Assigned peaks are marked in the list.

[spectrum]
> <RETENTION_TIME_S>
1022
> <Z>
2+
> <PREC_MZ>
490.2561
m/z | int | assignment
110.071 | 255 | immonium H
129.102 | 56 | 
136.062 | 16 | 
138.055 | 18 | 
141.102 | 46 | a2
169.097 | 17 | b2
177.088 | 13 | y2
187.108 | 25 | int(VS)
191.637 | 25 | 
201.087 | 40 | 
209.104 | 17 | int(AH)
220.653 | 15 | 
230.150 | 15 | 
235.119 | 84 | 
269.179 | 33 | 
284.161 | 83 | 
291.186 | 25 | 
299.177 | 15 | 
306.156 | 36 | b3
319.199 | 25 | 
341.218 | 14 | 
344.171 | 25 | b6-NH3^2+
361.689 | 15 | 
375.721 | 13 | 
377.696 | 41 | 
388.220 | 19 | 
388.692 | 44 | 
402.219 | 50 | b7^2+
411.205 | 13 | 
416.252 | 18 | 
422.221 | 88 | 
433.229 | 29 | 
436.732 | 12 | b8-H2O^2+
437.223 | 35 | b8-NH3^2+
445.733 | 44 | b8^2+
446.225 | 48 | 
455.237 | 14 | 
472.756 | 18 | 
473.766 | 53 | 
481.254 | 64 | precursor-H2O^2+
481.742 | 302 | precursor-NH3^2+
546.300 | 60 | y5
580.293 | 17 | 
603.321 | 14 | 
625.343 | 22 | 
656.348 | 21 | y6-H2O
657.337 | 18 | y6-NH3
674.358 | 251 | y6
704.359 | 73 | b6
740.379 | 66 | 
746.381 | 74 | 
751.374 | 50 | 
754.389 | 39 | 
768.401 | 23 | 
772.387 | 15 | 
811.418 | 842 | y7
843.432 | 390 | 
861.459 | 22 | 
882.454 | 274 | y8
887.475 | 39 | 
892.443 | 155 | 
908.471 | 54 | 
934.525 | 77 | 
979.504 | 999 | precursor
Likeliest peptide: PAHQNRVSA [almost certain]
Mass error: -1.9 ppm; Bond coverage: 7 of 8; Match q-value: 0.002; Source protein: WD repeat and FYVE domain-containing protein 1 (WDFY1, Q8IWB7); Protein positions: 111-119; Organism: Homo sapiens

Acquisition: Sample organism: Homo sapiens. Data were acquired on peptides that had not been treated with a protease. Instrument for these spectra: Orbitrap Ascend.